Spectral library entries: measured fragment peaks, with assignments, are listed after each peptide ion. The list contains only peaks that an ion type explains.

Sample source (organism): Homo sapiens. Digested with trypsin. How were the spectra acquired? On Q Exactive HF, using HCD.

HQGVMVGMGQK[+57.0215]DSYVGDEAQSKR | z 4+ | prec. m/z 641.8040
(249.097,14) = b(2)-NH3
(266.124,33) = b(2)
(285.155,7) = int(QGV)
(288.137,9) = int(GVM)
(295.173,13) = y(5)^2
(303.212,6) = y(2)
(350.690,14) = y(6)-H2O^2
(355.175,6) = b(7)^2
(359.694,12) = y(6)^2
(390.245,24) = y(3)
(417.208,10) = y(7)^2
(422.214,24) = b(4)
(445.718,17) = y(8)^2
(495.256,12) = y(9)^2
(501.278,6) = y(4)-NH3
(518.303,36) = y(4)
(553.252,35) = b(5)
(575.613,6) = y(15)^3
(589.341,43) = y(5)
(637.553,8) = precursor-NH3^4
(638.304,9) = y(17)^3
(652.325,19) = b(6)
(663.306,12) = b(12)^2
(677.817,9) = y(12)^2
(697.821,13) = b(13)-H2O^2
(698.317,17) = b(13)-NH3^2
(700.374,7) = y(6)-H2O
(706.822,28) = b(13)^2
(709.342,32) = b(7)
(718.387,29) = y(6)
(770.373,13) = y(13)^2
(779.348,13) = b(14)-H2O^2
(779.849,15) = b(14)-NH3^2
(788.356,20) = b(14)^2
(833.412,20) = y(7)
(840.383,12) = b(8)
(862.915,20) = y(15)^2
(872.414,7) = y(8)-H2O
(873.414,8) = y(8)-NH3
(890.431,100) = y(8)
(897.406,7) = b(9)
(923.914,13) = b(17)^2
(924.408,16) = b(17)^2+i
(928.433,7) = y(16)^2
(948.440,7) = y(17)-NH3^2
(956.944,30) = y(17)^2
(989.495,24) = y(9)
(1006.487,8) = y(18)^2
(1006.981,12) = y(18)^2+i
(1025.470,12) = b(10)
(1071.999,6) = y(19)^2
(1239.608,8) = y(11)
(1354.620,6) = y(12)
Match confidence: fairly high, 90%